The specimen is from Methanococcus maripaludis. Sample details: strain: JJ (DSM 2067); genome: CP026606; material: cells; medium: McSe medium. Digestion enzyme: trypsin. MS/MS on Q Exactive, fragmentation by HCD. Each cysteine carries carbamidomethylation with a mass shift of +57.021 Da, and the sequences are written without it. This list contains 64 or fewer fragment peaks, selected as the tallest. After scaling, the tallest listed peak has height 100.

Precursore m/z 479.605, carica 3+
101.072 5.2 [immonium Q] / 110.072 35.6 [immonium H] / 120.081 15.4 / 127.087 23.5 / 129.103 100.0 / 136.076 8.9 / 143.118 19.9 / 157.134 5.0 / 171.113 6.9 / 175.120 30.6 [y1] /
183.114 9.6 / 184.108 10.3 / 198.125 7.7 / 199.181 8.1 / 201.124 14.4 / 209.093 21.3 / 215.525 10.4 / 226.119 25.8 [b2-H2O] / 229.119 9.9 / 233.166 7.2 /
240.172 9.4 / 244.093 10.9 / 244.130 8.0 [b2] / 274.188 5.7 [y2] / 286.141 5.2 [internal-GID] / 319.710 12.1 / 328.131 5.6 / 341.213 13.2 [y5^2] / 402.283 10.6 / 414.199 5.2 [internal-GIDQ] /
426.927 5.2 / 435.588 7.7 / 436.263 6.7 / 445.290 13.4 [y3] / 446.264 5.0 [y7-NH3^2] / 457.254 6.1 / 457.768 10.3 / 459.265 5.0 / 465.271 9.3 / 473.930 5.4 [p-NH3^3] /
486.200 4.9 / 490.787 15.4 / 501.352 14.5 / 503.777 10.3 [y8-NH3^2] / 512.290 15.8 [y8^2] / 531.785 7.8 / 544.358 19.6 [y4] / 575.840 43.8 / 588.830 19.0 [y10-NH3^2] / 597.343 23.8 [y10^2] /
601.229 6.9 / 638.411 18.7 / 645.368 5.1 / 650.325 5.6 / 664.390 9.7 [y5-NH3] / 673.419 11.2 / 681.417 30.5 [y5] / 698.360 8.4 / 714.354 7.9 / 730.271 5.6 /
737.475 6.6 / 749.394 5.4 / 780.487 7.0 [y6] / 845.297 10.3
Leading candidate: DKGIDQVHVK[Carbamyl]VR
Confidence in the match: moderate, 80%
Also possible: DK[Carbamyl]GIDQVHVKVR (very low, 5%); another sequence or form (very low, 15%)
The peaks do not settle the modification site.
Protein's organism: Methanococcus maripaludis